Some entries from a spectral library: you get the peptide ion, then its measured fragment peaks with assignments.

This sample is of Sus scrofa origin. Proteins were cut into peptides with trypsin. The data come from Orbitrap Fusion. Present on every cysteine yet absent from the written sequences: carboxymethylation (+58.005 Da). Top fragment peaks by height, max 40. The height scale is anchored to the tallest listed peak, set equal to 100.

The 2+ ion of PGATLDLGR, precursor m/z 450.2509
120.080 13
127.086 16 a2
129.102 24
130.086 9
136.075 17
143.117 11
147.112 11
155.081 58 b2
173.498 19
175.119 18 y1
185.165 7
187.144 24
194.081 10
201.123 7
226.118 37 b3
309.156 16 b4-H2O
325.194 7
327.166 9 b4
338.183 8
345.225 64 y3
400.846 8
415.510 10
422.239 8 b5-H2O
441.246 20 prec-H2O 2+
455.764 11
460.253 32 y4
473.246 10
480.193 9
485.287 8
536.204 10
544.222 17
557.213 15
566.218 30
573.337 32 y5
575.351 8
607.320 8
674.384 39 y6
685.425 8
745.421 46 y7
802.441 100 y8
Posterior probability: 0.99